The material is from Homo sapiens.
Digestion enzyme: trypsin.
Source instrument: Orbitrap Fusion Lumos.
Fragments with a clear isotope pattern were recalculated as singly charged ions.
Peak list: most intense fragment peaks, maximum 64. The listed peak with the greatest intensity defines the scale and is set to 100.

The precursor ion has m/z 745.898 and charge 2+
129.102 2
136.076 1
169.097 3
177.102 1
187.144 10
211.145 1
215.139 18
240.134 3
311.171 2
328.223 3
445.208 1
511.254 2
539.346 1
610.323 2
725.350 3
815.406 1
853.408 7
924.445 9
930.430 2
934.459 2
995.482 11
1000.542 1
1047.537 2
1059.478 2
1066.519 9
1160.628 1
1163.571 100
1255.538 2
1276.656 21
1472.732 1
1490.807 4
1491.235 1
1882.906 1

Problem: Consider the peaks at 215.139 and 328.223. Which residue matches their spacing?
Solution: Here the gap is 113.084, a match for leucine or isoleucine (L/I) with its residue mass of 113.084.

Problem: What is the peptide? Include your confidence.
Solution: {"TILPAAAQDVYYR(+10.01)": "99%"}

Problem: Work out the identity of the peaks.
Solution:
y3	511.254
y4	610.323
y5	725.350
y6	853.408
y7	924.445
y8	995.482
y9	1066.519
y10	1163.571
y11	1276.656
b2	215.139
b3	328.223
a2	187.144
p	1490.807
internal PA	169.097
internal LP	211.145
internal PAA	240.134
internal PAAA	311.171
imm(Y)	136.076

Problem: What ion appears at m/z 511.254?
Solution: mz=511.254; ion=y3; description=the last 3 residues (YYR), charge 1+

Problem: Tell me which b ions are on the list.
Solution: b2 and b3.

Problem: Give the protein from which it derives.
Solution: Dolichyl-diphosphooligosaccharide--protein glycosyltransferase subunit 1 (RPN1, P04843), residues 282 to 294.